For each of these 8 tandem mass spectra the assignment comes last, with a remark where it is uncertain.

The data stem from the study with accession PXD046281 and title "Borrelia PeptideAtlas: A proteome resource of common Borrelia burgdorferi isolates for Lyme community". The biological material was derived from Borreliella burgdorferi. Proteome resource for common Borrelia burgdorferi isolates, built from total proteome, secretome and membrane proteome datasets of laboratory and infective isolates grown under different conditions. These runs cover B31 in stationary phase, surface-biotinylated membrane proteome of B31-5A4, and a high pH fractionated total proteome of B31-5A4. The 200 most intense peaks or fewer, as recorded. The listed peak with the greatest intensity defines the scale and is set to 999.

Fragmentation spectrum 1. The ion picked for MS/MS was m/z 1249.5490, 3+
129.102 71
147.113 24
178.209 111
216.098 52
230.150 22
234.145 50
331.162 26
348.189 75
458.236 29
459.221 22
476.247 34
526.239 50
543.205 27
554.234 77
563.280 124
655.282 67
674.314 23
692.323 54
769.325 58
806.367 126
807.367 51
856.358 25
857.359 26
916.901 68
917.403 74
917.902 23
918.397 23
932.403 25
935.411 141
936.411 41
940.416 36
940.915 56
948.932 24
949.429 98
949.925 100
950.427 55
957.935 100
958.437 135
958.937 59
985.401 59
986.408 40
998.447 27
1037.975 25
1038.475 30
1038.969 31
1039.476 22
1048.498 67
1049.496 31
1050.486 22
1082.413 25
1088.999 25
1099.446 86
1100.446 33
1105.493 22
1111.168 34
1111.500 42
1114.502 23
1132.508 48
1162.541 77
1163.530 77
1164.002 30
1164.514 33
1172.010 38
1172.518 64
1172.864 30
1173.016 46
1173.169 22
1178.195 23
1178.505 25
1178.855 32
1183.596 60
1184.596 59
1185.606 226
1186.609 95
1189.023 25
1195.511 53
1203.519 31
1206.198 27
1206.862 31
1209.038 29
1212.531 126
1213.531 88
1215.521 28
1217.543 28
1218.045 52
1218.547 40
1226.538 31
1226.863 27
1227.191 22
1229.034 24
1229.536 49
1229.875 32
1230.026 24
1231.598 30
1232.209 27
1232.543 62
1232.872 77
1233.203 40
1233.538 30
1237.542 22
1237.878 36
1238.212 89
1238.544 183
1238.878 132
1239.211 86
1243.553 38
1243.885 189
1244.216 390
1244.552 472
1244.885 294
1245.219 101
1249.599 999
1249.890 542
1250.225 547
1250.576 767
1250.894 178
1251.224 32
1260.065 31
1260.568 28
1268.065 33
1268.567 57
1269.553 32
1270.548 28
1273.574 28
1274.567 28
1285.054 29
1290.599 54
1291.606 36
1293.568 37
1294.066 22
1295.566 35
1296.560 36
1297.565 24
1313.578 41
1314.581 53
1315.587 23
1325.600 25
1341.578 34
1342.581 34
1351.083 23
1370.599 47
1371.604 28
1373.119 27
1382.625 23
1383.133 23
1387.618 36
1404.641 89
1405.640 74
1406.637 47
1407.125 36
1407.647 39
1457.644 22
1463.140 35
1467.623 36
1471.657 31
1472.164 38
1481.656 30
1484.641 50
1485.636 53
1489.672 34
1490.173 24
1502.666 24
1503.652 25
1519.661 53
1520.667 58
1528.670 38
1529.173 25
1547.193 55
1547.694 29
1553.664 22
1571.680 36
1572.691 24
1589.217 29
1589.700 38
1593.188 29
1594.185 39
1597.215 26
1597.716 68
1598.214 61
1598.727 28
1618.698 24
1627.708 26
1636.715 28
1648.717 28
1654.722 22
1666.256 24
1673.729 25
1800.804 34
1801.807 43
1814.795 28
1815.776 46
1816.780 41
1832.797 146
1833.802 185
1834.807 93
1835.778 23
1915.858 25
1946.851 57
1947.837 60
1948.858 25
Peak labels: [(129.102, "y1-H2O"), (147.113, "y1"), (216.098, "b2"), (230.150, "internal-TK"), (234.145, "y2"), (331.162, "y3-NH3"), (348.189, "y3"), (458.236, "y4-H2O"), (459.221, "y4-NH3"), (476.247, "y4"), (526.239, "a5"), (543.205, "internal-PSEN(+0.98)N"), (554.234, "b5"), (563.280, "y5"), (655.282, "b6"), (674.314, "y6-H2O"), (692.323, "y6"), (769.325, "b7"), (806.367, "y7"), (807.367, "y7 isotope"), (856.358, "b8"), (857.359, "b8 isotope"), (916.901, "y16 2+"), (917.403, "y16 2+ isotope"), (917.902, "y16 2+ 2nd isotope"), (918.397, "y16 2+ 3rd isotope"), (935.411, "y8"), (936.411, "y8 isotope"), (948.932, "b18-H2O 2+"), (949.429, "b18-NH3 2+"), (949.925, "b18-NH3 2+ isotope"), (950.427, "b18-NH3 2+ 2nd isotope"), (957.935, "b18 2+"), (958.437, "b18 2+ isotope"), (958.937, "b18 2+ 2nd isotope"), (985.401, "b9"), (986.408, "b9 isotope"), (1037.975, "y18 2+"), (1038.475, "y18 2+ isotope"), (1038.969, "y18 2+ 2nd isotope"), (1039.476, "y18 2+ 3rd isotope"), (1048.498, "y9"), (1049.496, "y9 isotope"), (1050.486, "y9 2nd isotope"), (1082.413, "b10-NH3"), (1099.446, "b10"), (1100.446, "b10 isotope"), (1105.493, "b21-H2O 2+"), (1114.502, "b21 2+"), (1162.541, "y10"), (1163.530, "y10 isotope"), (1164.514, "y10 2nd isotope"), (1172.010, "b22 2+"), (1172.518, "b22 2+ isotope"), (1173.016, "b22 2+ 2nd isotope"), (1189.023, "y21 2+"), (1195.511, "b11-NH3"), (1209.038, "y22-NH3 2+"), (1212.531, "b11"), (1213.531, "b11 isotope"), (1217.543, "y22 2+"), (1218.045, "y22 2+ isotope"), (1218.547, "y22 2+ 2nd isotope"), (1229.034, "b23 2+"), (1229.536, "b23 2+ isotope"), (1230.026, "b23 2+ 2nd isotope"), (1243.553, "p-H2O 3+"), (1243.885, "p-NH3 3+"), (1244.216, "p-NH3 3+ isotope"), (1244.552, "p-NH3 3+ 2nd isotope"), (1244.885, "p-NH3 3+ 3rd isotope"), (1268.065, "y23 2+"), (1268.567, "y23 2+ isotope"), (1273.574, "y11-NH3"), (1274.567, "y11-NH3 isotope"), (1290.599, "y11"), (1291.606, "y11 isotope"), (1295.566, "b12-H2O"), (1296.560, "b12-NH3"), (1297.565, "b12-NH3 isotope"), (1313.578, "b12"), (1314.581, "b12 isotope"), (1315.587, "b12 2nd isotope"), (1341.578, "b25-NH3 2+"), (1370.599, "b13"), (1371.604, "b13 isotope"), (1373.119, "y25-NH3 2+"), (1387.618, "y12-NH3"), (1404.641, "y12"), (1405.640, "y12 isotope"), (1406.637, "y12 2nd isotope"), (1407.647, "y12 3rd isotope"), (1467.623, "b14-NH3"), (1484.641, "b14"), (1485.636, "b14 isotope"), (1489.672, "y27 2+"), (1490.173, "y27 2+ isotope"), (1519.661, "y13"), (1520.667, "y13 isotope"), (1553.664, "b15-H2O"), (1571.680, "b15"), (1572.691, "b15 isotope"), (1597.215, "y29 2+"), (1597.716, "y29 2+ isotope"), (1598.214, "y29 2+ 2nd isotope"), (1598.727, "y29 2+ 3rd isotope"), (1627.708, "b30-NH3 2+"), (1648.717, "y14"), (1654.722, "b16-H2O"), (1800.804, "b17"), (1801.807, "b17 isotope"), (1814.795, "y16-H2O"), (1815.776, "y16-NH3"), (1816.780, "y16-NH3 isotope"), (1832.797, "y16"), (1833.802, "y16 isotope"), (1834.807, "y16 2nd isotope"), (1946.851, "y17"), (1947.837, "y17 isotope"), (1948.858, "y17 2nd isotope")]
First choice: NTSNHTNSENLTGNSTKNPSEN(+0.98)NQNLENESQNSK
Match confidence: probable
Calculated mass: 3745.6284 Da

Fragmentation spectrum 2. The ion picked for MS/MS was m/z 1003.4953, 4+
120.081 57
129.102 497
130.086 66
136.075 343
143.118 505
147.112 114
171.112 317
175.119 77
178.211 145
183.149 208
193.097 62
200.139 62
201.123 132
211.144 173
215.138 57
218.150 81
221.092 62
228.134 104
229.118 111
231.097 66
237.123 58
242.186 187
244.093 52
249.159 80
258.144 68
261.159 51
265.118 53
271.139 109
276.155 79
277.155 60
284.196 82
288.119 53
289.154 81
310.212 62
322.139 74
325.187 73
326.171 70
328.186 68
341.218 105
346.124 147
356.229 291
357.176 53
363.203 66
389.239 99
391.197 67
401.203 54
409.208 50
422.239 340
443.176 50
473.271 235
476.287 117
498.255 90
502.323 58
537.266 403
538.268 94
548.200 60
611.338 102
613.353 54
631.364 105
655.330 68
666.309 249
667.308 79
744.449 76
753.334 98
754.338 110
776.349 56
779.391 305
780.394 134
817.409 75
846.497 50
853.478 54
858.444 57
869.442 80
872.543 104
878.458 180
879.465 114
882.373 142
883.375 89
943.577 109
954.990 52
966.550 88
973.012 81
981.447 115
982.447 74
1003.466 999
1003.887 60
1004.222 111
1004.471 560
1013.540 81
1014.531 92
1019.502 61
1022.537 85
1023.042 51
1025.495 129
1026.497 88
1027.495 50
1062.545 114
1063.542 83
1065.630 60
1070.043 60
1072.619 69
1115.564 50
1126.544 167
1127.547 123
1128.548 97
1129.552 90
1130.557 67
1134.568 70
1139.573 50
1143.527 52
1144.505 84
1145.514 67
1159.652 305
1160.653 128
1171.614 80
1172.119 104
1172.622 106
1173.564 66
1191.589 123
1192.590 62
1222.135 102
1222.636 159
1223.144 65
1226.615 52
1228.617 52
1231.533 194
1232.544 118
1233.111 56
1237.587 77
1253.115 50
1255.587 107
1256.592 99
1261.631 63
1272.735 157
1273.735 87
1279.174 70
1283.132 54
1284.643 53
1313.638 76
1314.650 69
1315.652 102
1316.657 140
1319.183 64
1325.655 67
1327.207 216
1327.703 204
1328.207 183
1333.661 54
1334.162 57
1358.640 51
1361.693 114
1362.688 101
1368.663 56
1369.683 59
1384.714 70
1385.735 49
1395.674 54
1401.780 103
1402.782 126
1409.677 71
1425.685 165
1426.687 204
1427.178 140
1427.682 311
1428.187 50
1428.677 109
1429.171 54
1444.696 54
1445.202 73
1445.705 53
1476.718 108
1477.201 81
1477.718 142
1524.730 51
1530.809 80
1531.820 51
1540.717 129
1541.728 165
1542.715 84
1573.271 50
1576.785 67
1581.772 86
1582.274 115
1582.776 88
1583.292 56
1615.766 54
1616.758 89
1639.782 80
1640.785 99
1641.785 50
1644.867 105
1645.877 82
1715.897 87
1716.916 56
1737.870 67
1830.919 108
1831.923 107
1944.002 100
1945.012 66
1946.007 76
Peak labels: [(120.081, "immonium F"), (129.102, "y1-H2O"), (130.086, "y1-NH3"), (136.075, "immonium Y"), (143.118, "a2"), (147.112, "y1"), (171.112, "b2"), (200.139, "y2-H2O"), (201.123, "y2-NH3"), (218.150, "y2"), (284.196, "b3"), (310.212, "internal-PIV"), (322.139, "internal-GYT"), (326.171, "internal-DPI"), (328.186, "internal-IVD"), (341.218, "b4"), (346.124, "internal-TED"), (401.203, "internal-GLET"), (422.239, "y4"), (443.176, "internal-TEDP"), (537.266, "y5"), (538.268, "y5 isotope"), (666.309, "y6"), (667.308, "y6 isotope"), (779.391, "y7"), (780.394, "y7 isotope"), (878.458, "y8"), (879.465, "y8 isotope"), (1025.495, "y9"), (1026.497, "y9 isotope"), (1027.495, "y9 2nd isotope"), (1062.545, "y10-CH4SO"), (1063.542, "y10-CH4SO isotope"), (1115.564, "b32 3+"), (1126.544, "y10"), (1127.547, "y10 isotope"), (1128.548, "y10 2nd isotope"), (1129.552, "y10 3rd isotope"), (1191.589, "y11-CH4SO"), (1192.590, "y11-CH4SO isotope"), (1226.615, "b24-H2O 2+"), (1255.587, "y11"), (1256.592, "y11 isotope"), (1361.693, "y13-CH4SO"), (1362.688, "y13-CH4SO isotope"), (1368.663, "y12"), (1369.683, "b27-NH3 2+"), (1425.685, "y13"), (1426.687, "y27 2+"), (1427.178, "y27 2+ isotope"), (1427.682, "y27 2+ 2nd isotope"), (1428.187, "y27 2+ 3rd isotope"), (1476.718, "y14-CH4SO"), (1477.718, "y14-CH4SO isotope"), (1540.717, "y14"), (1541.728, "y14 isotope"), (1542.715, "y14 2nd isotope"), (1639.782, "y15"), (1640.785, "y15 isotope"), (1641.785, "y15 2nd isotope")]
First choice: GILGYTEDPIVSSDIKGNSHSSIVDGLETM(+15.99)VLEN(+0.98)GFAK with an M+1 precursor
Match confidence: probable
Next best: GILGYTEDPIVSSDIKGN(+0.98)SHSSIVDGLETM(+15.99)VLEN(+0.98)GFAK (unlikely)
The 1 Da shift has two readings: isotope or deamidation.
Calculated mass: 4008.9514 Da

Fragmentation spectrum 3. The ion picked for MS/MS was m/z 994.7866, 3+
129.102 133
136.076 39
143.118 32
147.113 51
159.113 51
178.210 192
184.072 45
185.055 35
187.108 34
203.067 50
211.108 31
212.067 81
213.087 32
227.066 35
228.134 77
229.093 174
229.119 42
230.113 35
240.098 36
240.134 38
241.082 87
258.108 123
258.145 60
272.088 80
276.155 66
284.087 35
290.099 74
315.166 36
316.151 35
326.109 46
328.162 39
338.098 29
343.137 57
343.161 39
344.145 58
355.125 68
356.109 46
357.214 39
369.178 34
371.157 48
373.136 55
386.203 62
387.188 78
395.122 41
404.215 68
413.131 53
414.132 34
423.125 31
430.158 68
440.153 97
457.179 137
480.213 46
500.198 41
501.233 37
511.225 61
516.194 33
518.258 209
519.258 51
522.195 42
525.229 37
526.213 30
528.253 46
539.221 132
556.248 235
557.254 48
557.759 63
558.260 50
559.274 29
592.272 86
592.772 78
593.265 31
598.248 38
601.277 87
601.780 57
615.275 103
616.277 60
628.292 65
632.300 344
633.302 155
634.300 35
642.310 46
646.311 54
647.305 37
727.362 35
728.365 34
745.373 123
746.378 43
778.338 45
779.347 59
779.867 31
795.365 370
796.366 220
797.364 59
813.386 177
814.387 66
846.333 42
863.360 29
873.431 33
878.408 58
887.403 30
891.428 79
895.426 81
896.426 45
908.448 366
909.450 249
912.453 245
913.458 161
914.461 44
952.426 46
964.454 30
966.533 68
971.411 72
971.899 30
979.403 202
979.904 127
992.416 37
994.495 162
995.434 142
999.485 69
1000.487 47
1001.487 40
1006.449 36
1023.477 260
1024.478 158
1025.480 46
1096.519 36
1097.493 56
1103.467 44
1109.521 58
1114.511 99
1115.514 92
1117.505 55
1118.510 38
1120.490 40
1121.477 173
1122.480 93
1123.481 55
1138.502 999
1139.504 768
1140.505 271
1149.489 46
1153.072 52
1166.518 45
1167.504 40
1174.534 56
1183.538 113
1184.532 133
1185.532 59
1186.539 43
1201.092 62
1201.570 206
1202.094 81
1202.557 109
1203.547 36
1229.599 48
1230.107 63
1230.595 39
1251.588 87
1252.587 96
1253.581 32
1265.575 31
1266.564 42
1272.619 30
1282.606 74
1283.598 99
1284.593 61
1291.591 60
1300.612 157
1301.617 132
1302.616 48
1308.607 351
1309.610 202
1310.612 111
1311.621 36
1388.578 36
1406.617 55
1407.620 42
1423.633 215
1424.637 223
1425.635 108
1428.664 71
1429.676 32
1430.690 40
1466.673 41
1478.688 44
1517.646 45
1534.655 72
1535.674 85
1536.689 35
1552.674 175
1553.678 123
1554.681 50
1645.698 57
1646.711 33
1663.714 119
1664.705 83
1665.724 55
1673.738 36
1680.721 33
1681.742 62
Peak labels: none made
First choice: no reliable match

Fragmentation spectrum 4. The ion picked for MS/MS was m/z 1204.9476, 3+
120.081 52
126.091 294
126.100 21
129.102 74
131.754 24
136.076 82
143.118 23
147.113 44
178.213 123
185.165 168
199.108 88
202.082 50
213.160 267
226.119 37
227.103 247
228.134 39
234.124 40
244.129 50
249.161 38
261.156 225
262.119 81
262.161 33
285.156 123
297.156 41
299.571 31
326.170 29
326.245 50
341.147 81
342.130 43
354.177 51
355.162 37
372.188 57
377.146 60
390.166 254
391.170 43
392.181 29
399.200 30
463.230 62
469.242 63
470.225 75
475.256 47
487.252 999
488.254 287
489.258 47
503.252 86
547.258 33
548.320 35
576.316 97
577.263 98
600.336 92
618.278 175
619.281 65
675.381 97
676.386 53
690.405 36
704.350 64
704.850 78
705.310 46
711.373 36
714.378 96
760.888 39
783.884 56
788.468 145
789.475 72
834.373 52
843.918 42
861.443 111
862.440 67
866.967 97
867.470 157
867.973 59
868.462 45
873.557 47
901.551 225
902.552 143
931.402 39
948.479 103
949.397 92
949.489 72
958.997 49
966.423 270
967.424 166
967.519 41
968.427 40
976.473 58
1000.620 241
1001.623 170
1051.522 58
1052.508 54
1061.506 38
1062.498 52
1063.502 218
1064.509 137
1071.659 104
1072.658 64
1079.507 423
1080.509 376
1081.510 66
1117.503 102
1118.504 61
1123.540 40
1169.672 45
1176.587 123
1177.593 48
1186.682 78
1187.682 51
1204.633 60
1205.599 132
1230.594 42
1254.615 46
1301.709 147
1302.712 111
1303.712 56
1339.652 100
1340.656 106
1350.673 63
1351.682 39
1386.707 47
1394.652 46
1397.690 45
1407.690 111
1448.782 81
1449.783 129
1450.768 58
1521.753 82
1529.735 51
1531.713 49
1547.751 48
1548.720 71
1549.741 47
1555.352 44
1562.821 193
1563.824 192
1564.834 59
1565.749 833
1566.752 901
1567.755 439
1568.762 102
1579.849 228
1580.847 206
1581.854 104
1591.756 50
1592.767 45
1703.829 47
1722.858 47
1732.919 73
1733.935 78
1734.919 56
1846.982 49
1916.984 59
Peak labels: none made
First choice: none found

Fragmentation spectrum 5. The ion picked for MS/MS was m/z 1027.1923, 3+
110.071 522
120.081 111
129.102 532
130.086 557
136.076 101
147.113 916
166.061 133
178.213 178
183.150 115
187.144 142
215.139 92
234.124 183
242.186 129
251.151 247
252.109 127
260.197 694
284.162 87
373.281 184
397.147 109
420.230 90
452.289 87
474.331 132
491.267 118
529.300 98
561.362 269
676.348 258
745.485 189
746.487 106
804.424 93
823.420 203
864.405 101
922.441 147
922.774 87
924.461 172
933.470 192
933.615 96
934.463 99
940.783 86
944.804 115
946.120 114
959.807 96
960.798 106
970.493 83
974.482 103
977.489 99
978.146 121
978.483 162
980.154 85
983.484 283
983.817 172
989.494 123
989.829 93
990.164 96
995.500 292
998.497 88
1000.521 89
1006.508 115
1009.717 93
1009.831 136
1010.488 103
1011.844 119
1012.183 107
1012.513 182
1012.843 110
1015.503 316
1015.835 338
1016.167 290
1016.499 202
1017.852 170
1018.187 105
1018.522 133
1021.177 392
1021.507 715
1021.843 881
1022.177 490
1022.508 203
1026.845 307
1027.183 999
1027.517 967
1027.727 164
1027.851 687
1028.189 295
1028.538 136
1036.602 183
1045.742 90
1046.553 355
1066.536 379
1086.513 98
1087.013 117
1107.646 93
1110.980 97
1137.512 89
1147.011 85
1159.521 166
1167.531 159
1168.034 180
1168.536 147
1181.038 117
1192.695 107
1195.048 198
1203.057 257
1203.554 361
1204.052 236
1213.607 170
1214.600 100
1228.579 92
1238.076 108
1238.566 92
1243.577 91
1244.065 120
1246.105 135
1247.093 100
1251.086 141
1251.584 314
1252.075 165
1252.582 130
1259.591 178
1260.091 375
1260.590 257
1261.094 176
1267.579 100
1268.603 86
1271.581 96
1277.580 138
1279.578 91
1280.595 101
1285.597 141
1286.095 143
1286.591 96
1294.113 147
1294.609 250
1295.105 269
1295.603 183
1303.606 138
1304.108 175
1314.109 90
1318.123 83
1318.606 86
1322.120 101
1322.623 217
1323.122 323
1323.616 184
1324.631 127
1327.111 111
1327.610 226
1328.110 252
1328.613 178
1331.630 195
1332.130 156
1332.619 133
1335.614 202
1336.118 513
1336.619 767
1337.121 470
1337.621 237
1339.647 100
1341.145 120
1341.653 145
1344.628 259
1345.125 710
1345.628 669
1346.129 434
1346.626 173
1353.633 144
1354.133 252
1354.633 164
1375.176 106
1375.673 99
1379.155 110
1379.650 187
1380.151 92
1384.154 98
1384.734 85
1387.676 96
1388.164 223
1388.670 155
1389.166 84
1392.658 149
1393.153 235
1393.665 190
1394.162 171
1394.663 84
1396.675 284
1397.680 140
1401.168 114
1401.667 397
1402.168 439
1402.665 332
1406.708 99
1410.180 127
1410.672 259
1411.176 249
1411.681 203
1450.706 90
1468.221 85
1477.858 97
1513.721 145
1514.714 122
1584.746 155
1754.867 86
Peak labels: none made
First choice: no confident match

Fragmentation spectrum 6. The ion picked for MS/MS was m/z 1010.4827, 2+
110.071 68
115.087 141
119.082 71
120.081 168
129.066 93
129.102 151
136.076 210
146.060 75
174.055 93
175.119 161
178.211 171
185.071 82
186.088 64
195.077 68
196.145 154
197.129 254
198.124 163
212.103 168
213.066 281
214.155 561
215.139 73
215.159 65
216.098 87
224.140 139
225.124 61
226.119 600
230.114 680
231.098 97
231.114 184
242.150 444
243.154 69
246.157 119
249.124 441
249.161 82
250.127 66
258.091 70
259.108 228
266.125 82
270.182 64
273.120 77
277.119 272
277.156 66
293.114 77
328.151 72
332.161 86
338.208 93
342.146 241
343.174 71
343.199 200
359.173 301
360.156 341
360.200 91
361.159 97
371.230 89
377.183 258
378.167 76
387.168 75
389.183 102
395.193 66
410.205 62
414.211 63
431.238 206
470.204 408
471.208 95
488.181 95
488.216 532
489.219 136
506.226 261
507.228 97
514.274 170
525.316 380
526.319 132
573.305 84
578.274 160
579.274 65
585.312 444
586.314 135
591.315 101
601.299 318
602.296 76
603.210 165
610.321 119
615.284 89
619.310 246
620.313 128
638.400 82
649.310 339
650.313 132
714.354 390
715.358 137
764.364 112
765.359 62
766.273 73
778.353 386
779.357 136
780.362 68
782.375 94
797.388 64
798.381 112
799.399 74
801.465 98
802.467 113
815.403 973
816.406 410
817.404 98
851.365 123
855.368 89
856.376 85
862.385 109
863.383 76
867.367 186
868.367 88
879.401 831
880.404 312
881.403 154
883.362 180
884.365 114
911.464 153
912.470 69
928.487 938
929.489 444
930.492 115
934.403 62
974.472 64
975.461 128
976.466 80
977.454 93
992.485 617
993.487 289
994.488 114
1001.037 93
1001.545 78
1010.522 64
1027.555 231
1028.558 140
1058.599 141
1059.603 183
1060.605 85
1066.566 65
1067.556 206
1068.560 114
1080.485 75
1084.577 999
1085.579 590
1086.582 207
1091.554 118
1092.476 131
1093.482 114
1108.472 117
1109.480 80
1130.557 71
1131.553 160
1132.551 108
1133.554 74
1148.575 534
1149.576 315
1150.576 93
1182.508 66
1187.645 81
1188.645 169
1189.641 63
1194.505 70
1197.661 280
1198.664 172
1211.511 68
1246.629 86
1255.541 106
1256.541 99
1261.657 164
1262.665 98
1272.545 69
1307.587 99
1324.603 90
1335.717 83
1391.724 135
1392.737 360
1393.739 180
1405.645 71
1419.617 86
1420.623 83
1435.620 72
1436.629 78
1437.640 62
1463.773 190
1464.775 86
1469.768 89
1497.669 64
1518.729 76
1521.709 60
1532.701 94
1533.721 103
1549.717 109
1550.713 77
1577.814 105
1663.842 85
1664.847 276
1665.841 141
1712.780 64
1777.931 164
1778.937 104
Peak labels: [(175.119, "y1"), (246.157, "y2"), (270.182, "internal-LGV"), (273.120, "internal-GSQ"), (343.174, "y3-NH3"), (360.200, "y3"), (371.230, "internal-GVIT"), (414.211, "y4-NH3"), (431.238, "y4"), (514.274, "y5-CH4SO"), (578.274, "y5"), (579.274, "y5 isotope"), (585.312, "y6-CH4SO"), (586.314, "y6-CH4SO isotope"), (649.310, "y6"), (650.313, "y6 isotope"), (714.354, "y7-CH4SO"), (715.358, "y7-CH4SO isotope"), (778.353, "y7"), (779.357, "y7 isotope"), (780.362, "y7 2nd isotope"), (815.403, "y8-CH4SO"), (816.406, "y8-CH4SO isotope"), (817.404, "y8-CH4SO 2nd isotope"), (879.401, "y8"), (880.404, "y8 isotope"), (881.403, "y8 2nd isotope"), (928.487, "y9-CH4SO"), (929.489, "y9-CH4SO isotope"), (930.492, "y9-CH4SO 2nd isotope"), (974.472, "y9-H2O"), (975.461, "y9-NH3"), (976.466, "y9-NH3 isotope"), (977.454, "y9-NH3 2nd isotope"), (992.485, "y9"), (993.487, "y9 isotope"), (994.488, "y9 2nd isotope"), (1027.555, "y10-CH4SO"), (1028.558, "y10-CH4SO isotope"), (1084.577, "y11-CH4SO"), (1085.579, "y11-CH4SO isotope"), (1086.582, "y11-CH4SO 2nd isotope"), (1091.554, "y10"), (1130.557, "y11-H2O"), (1131.553, "y11-NH3"), (1132.551, "y11-NH3 isotope"), (1133.554, "y11-NH3 2nd isotope"), (1148.575, "y11"), (1149.576, "y11 isotope"), (1150.576, "y11 2nd isotope"), (1197.661, "y12-CH4SO"), (1198.664, "y12-CH4SO isotope"), (1261.657, "y12"), (1262.665, "y12 isotope"), (1469.768, "y15-CH4SO")]
First choice: (+42.01)-EIW(+15.99)GSQLGVITEAM(+15.99)ANAR
Match confidence: probable
Calculated mass: 2018.9731 Da

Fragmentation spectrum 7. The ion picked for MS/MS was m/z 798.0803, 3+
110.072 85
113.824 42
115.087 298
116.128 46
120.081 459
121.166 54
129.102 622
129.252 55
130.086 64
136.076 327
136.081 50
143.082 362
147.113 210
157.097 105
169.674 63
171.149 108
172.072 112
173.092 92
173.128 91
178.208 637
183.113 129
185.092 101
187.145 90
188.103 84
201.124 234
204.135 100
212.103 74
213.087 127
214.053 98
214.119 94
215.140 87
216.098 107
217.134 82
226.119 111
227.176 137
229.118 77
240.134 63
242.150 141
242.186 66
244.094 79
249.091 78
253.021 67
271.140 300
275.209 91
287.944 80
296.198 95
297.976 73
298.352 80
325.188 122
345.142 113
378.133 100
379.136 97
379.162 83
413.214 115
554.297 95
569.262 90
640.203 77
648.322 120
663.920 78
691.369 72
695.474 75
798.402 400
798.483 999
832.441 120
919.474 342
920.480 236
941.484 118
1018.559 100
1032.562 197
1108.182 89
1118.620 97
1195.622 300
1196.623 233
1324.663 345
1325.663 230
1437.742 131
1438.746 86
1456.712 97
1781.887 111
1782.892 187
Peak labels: [(129.102, "y1-H2O"), (130.086, "y1-NH3"), (136.076, "immonium Y"), (147.113, "y1"), (275.209, "y2"), (345.142, "internal-TDQ"), (648.322, "y5"), (832.441, "y7"), (919.474, "y8"), (920.480, "y8 isotope"), (1032.562, "y9"), (1195.622, "y10"), (1196.623, "p 2+"), (1324.663, "y11"), (1325.663, "y11 isotope"), (1437.742, "y12"), (1438.746, "y12 isotope"), (1456.712, "b13-NH3"), (1781.887, "y15"), (1782.892, "y15 isotope")]
First choice: (+42.01)-VVN(+0.98)GVVTDQLEYLSAIDEEKK
Match confidence: probable
Next best: (+42.01)-VVNGVVTDQLEYLSAIDEEKK with an M+1 precursor (unlikely)
The 1 Da shift has two readings: isotope or deamidation.
Calculated mass: 2391.2057 Da

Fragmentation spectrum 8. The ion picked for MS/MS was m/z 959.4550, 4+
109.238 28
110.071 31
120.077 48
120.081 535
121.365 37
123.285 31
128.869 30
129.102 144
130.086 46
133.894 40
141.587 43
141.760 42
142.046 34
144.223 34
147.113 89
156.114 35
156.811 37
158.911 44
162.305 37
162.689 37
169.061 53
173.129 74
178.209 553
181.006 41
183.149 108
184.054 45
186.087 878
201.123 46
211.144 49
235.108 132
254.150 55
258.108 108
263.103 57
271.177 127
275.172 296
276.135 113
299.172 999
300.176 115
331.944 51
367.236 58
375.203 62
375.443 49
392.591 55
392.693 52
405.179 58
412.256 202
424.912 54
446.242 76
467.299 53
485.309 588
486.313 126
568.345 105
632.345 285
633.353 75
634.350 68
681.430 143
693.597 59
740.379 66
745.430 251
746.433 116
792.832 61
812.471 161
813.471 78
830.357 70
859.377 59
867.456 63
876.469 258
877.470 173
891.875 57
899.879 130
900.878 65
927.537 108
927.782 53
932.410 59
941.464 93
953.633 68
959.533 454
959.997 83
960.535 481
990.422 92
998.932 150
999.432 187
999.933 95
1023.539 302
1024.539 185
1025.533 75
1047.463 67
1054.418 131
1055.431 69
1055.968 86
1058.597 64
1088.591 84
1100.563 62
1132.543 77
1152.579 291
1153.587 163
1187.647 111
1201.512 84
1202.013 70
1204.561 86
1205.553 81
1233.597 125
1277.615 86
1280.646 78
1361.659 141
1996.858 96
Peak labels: none made
First choice: no peptide assigned